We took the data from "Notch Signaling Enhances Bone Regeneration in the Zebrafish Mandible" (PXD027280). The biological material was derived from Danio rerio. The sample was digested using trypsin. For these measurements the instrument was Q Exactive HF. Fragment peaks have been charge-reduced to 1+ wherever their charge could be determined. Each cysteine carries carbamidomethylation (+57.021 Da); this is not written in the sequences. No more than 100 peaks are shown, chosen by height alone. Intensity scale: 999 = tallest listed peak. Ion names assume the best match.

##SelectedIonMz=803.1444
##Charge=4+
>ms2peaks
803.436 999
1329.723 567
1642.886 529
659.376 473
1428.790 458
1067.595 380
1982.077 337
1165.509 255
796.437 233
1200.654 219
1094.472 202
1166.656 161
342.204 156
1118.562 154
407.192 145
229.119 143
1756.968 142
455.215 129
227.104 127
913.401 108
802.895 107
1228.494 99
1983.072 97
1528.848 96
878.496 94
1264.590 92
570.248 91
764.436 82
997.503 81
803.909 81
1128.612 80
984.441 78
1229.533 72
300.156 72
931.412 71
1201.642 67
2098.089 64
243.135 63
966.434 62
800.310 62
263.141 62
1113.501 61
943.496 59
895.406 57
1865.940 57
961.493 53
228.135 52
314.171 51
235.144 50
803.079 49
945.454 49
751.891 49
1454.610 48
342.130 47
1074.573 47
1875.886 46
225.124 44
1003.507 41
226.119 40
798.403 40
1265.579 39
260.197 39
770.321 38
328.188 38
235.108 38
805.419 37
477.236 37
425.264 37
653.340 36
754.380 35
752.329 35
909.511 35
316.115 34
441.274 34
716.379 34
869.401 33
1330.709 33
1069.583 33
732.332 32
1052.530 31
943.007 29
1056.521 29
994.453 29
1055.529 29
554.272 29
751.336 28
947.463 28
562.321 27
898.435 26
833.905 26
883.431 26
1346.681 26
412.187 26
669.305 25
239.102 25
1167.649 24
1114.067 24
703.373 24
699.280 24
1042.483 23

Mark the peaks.
y3 +HLR (425.264) | y4 +H (562.321) | y5 +P (659.376) | y6 +H (796.437) | y7 +I (909.511) | y9 +GT (1067.595) | y10 +V (1166.656) | y11 +Y (1329.723) | y12 +V (1428.790) | y13²⁺ +V (764.436) | y14 +D (1642.886) | y15²⁺ +I (878.496) | y16²⁺ +E (943.007) | y17 +P (1982.077) | b2 +AY (235.108) | b7 (800.310) | b8 +L (913.401) | b9 +A (984.441) | b11 +ED (1228.494) | b13 +PE (1454.610) | b9-H2O (966.434) | internal EL-H2O (225.124) | internal PE (227.104) | internal ID (229.119) | internal VY-CO (235.144) | internal EL (243.135) | internal VY (263.141) | internal ELA (314.171) | internal AED (316.115) | internal IDV (328.188) | internal EDP (342.130) | internal DPEI (455.215) | internal DVVY (477.236) | y17 isotope (1983.072)

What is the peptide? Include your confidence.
{"AYGSYEELAEDPEIDVVYVGTIHPHHLR": "confident"}